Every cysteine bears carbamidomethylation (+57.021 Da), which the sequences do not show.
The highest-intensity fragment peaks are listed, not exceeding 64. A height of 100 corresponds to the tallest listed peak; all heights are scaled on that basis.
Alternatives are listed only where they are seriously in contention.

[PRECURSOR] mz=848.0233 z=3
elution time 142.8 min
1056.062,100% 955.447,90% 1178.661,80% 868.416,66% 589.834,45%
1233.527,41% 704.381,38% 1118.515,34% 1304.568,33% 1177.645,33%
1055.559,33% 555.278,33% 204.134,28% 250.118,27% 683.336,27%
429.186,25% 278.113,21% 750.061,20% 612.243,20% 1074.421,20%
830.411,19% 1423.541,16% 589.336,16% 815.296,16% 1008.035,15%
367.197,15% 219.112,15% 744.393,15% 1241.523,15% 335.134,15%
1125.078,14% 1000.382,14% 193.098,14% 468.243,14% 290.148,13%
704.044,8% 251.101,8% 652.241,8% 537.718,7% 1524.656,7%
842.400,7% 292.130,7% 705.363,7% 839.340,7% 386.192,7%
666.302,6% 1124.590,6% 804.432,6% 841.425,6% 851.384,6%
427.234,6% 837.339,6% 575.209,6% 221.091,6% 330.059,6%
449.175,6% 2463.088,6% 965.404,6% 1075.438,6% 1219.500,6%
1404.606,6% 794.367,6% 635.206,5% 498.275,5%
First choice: NYGNYGYGQGYADYSGQQSTYGK picked at isotope +1
Chance of being right: 0.90
Mods: none | Monoisotopic mass: 2540.0517 Da | Share of listed intensity explained: 50% | Bonds covered: 16 of 22 | Measured neutral mass: 2541.048 Da (M+1 peak) | Order not fixed by the main ion series: N1-Y2, G6-Q9, G16-Q17, G22-K23
Fragment matches: 193.10 [int(YG-CO)], 204.13 [y2], 221.09 [int(YG)], 250.12 [a2], 251.10 [int(YS)], 278.11 [b2], 292.13 [int(GYA)], 335.13 [b3], 367.20 [y3], 449.18 [b4], 468.24 [y4], 555.28 [y5], 612.24 [b5], 652.24 [b6-NH3], 666.30 [y6-NH3], 683.34 [y6], 794.37 [y7-NH3], 815.30 [b7-NH3], 851.38 [y8-NH3], 868.42 [y8], 955.45 [y9], 965.40 [y18++], 1000.38 [b9-NH3], 1074.42 [b10], 1118.52 [y10], 1219.50 [b11-H2O], 1233.53 [y11], 1304.57 [y12], 1423.54 [b13], 1524.66 [y14]

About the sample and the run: The sample was sourced from Homo sapiens. Conditions of this sample: material: cell lysate tryptic digest; method: 1D RP UHPLC-MS/MS, 480 min gradient. The spectra were recorded with HCD fragmentation.